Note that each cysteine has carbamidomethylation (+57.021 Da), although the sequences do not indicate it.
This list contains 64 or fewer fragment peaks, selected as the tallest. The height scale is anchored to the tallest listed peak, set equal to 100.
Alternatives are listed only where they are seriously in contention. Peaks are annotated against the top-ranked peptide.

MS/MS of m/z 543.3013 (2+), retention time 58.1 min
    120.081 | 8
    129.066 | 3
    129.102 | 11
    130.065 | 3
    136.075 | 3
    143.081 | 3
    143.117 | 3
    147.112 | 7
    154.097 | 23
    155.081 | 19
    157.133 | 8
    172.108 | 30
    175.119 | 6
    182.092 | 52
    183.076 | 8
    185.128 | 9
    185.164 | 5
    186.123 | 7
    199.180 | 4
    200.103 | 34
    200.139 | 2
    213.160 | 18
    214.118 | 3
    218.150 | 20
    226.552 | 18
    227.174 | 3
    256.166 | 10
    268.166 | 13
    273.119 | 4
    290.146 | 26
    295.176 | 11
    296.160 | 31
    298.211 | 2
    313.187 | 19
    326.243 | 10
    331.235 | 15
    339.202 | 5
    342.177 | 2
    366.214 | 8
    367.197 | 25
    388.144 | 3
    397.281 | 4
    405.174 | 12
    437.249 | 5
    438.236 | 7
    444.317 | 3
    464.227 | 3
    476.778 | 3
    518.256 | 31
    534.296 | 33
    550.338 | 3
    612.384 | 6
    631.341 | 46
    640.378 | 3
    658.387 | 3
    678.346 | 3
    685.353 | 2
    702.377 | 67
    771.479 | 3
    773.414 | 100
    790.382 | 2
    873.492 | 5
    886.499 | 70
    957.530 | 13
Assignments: 290.146 -> y2 +RD; 405.174 -> y3 +D; 518.256 -> y4 +I; 631.341 -> y5 +L; 702.377 -> y6 +A; 773.414 -> y7 +A; 886.499 -> y8 +I; 957.530 -> y9 +A; 200.103 -> b2 +QA; 313.187 -> b3 +I; 476.778 -> b9 2+; 273.119 -> y2-NH3; 388.144 -> y3-NH3; 685.353 -> y6-NH3; 182.092 -> b2-H2O; 183.076 -> b2-NH3; 295.176 -> b3-H2O; 296.160 -> b3-NH3; 366.214 -> b4-H2O; 367.197 -> b4-NH3; 437.249 -> b5-H2O; 438.236 -> b5-NH3; 550.338 -> b6-H2O; 172.108 -> a2; 534.296 -> precursor-H2O 2+; 143.081 -> int. AA; 157.133 -> int. AI-CO; 185.128 -> int. AI; 199.180 -> int. LI-CO; 227.174 -> int. LI; 256.166 -> int. AIA; 298.211 -> int. ALI
What it could be:
1) QAIAALIDRD	confident, 99%
Modifications: none | Chemical formula: C46H80N14O16 | Theoretical neutral mass: 1084.5877 Da | Mass error: +0.3 ppm | Intensity explained: 74% | Bond coverage: 9 of 9 | Protein: ABC transporter substrate-binding protein (CBS1_04840, A0ABX5QRL8) | Protein positions: 340-349 | Species: Fervidobacterium changbaicum | Observed mass: 1084.588 Da | Peptide ends: one end was not made by the enzyme

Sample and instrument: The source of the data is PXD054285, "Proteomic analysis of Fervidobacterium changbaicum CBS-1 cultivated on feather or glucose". Derived from Fervidobacterium changbaicum. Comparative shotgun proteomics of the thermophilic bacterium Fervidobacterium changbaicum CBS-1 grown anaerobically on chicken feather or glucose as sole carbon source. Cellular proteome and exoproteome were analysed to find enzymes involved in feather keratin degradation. Sample conditions: strain: CBS-1; genome: CP026721. Enzyme used for proteolysis: trypsin. Note that the instrument was Orbitrap Exploris 480.